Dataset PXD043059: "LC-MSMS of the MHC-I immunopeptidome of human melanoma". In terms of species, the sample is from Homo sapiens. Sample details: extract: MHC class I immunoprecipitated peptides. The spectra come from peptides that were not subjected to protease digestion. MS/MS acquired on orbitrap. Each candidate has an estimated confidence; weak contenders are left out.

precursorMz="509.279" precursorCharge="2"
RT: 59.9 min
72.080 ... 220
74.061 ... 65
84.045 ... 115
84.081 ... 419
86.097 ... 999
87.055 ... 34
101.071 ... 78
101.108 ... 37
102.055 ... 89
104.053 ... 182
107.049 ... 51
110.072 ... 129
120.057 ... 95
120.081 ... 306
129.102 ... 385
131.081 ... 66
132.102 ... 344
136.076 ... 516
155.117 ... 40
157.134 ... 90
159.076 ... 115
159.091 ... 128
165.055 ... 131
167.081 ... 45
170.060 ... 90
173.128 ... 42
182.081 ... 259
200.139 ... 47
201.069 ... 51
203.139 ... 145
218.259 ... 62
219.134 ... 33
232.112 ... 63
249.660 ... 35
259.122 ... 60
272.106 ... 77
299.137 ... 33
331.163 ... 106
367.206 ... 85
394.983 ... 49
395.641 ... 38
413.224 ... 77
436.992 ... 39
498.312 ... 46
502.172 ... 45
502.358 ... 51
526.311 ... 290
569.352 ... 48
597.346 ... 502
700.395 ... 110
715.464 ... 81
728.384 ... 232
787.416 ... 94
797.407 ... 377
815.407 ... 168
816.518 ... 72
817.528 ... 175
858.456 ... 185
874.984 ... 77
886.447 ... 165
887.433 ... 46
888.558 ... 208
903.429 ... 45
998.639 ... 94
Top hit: RQQIAMSAI
Assignment confidence: very high
Share of listed intensity explained: 44%
Bond coverage: 6 of 8
Measured neutral mass: 1016.543 Da
Residues whose order the peaks leave open: R1-Q3
Interpreted peaks:
imm Q-NH3	84.05
imm L/I	86.10
imm Q	101.07
imm M	104.05
y1	132.10
y2	203.14
b3	413.22
a4	498.31
b4	526.31
a5	569.35
b5	597.35
a6	700.40
b6	728.38
b7-H2O	797.41
b7	815.41
a8	858.46
b8	886.45